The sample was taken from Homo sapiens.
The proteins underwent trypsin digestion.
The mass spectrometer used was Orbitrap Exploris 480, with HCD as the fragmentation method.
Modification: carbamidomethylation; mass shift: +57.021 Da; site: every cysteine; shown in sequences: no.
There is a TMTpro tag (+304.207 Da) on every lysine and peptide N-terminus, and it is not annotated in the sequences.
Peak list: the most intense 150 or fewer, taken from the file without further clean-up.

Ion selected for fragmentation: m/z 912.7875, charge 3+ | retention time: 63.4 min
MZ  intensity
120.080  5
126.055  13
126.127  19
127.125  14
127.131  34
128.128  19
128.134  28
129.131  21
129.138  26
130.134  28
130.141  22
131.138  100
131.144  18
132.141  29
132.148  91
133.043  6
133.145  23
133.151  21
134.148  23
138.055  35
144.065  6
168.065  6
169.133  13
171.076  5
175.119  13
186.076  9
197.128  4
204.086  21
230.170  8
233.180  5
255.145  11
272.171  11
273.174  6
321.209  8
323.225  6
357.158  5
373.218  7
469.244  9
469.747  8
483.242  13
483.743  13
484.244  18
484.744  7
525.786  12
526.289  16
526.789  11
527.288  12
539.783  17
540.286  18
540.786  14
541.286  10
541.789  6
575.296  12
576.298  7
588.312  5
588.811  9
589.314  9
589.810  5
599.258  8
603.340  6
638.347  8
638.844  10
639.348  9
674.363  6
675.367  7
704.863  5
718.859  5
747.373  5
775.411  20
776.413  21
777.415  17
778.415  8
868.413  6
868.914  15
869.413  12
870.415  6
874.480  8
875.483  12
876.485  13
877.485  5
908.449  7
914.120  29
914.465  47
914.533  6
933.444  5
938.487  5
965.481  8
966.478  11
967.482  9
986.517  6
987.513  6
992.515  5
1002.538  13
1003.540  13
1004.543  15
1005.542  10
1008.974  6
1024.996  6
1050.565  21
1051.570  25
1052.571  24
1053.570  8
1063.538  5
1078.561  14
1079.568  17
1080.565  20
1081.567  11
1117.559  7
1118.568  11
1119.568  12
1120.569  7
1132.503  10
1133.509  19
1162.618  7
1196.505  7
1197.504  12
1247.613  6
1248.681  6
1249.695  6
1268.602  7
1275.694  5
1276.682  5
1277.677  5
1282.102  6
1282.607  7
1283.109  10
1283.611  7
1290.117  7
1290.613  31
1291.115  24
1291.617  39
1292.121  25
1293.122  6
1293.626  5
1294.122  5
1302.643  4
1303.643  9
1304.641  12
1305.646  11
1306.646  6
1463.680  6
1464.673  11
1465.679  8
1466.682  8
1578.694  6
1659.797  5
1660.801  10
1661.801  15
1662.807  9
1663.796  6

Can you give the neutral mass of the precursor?
2735.341 Da, the result of (m/z minus 1.00728) times 3.

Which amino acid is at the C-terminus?
R, that is, arginine.

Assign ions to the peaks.
175.119 -> y1, 272.171 -> y2, 373.218 -> y3, 575.296 -> y5, 674.363 -> y6, 775.411 -> y7, 874.480 -> y8, 1002.538 -> y9, 1117.559 -> y10, 1302.643 -> y12, 965.481 -> b5, 483.242 -> b5++, 1078.561 -> b6, 539.783 -> b6++, 588.312 -> b7++, 255.145 -> y2-NH3, 1050.565 -> a6, 133.043 -> imm. C(cam), 126.127 -> tag reporter, 127.125 -> tag reporter, 127.131 -> tag reporter, 128.128 -> tag reporter, 128.134 -> tag reporter, 129.131 -> tag reporter, 129.138 -> tag reporter, 130.134 -> tag reporter, 130.141 -> tag reporter, 131.138 -> tag reporter, 131.144 -> tag reporter, 132.141 -> tag reporter, 132.148 -> tag reporter, 133.145 -> tag reporter, 133.151 -> tag reporter, 134.148 -> tag reporter, 483.743 -> b5++ M+1, 540.286 -> b6++ M+1, 540.786 -> b6++ M+2, 541.286 -> b6++ M+3, 576.298 -> y5 M+1, 1003.540 -> y9 M+1, 1004.543 -> y9 M+2, 1005.542 -> y9 M+3, 1051.570 -> a6 M+1, 1052.571 -> a6 M+2, 1053.570 -> a6 M+3, 1079.568 -> b6 M+1, 1080.565 -> b6 M+2, 1081.567 -> b6 M+3

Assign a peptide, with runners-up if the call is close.
RQECSIPVCGQDQVTVAMTPR (prob. 0.99)

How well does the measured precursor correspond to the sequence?
-2.6 ppm, based on a calculated m/z of 912.7899.

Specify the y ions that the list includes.
y1, y2, y3, y5, y6, y7, y8, y9, y10 and y12.

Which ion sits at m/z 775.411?
m/z 775.411 is labelled y7, which refers to the last 7 residues (TVAMTPR), charge 1+.

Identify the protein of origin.
Prothrombin (F2, P00734), residues 178 to 198.